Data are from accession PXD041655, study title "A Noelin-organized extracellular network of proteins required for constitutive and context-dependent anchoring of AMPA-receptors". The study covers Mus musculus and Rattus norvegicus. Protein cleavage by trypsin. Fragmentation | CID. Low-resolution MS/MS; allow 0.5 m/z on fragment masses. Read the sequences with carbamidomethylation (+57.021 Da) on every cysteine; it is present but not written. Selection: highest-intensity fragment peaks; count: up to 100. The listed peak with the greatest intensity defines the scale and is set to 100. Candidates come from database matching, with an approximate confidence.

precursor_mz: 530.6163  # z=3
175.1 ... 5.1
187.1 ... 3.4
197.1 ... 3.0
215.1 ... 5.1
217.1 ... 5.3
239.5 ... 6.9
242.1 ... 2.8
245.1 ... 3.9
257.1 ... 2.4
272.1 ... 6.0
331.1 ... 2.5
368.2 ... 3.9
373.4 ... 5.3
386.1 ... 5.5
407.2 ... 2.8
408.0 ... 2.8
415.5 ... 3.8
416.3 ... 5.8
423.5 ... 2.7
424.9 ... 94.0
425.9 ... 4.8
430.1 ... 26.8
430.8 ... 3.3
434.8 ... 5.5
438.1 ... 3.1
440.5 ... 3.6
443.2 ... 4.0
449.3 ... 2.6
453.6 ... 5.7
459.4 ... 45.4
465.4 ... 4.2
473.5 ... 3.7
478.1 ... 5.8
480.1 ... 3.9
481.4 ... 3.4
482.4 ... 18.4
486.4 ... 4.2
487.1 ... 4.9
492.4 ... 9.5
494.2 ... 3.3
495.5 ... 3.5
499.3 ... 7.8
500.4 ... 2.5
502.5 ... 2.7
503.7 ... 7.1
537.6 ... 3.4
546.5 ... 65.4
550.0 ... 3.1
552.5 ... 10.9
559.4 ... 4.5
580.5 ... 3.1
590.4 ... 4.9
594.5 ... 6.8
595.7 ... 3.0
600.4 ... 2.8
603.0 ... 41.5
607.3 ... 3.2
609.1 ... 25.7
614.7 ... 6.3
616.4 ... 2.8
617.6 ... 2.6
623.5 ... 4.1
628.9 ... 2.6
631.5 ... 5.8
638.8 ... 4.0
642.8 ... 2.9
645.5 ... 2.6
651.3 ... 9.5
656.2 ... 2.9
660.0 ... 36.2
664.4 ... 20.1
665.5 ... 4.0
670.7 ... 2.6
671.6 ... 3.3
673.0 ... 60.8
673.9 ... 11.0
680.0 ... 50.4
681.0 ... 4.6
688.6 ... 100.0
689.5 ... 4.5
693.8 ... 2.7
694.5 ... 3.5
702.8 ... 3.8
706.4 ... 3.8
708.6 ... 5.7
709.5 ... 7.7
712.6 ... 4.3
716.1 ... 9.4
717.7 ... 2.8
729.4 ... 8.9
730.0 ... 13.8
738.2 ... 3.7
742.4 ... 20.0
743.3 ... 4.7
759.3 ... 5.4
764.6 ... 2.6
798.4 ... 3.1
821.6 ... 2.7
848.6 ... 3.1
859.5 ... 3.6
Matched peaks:
y11^2: 688.6
y6^2: 424.9
y8^2: 546.5
y11^3: 459.4
y9^2: 603.0
y10^2: 660.0
b7: 742.4
y7^2: 482.4
y10-NH3^2 or y10-H2O^2: 651.3
b9^2 or y12^3: 492.4
y12-NH3^2 or y12-H2O^2: 729.4
b5: 499.3
b3: 272.1
b4: 386.1
b2: 215.1
y1: 175.1
b7 13C: 743.3
y4: 607.3
y6: 848.6
b5 13C: 500.4
Rank 1: [Formyl]-SVGNIKDIQEFRR
Confidence: 0.70
Close rivals: S[Formyl]VGNIKDIQEFRR - 0.20
Too few site-determining ions to place the modification firmly.
Protein: Glutamate receptor 3 (Gria3, Q9Z2W9)
Protein positions: 186-198
Species: Mus musculus
Observed mass: 1588.827 Da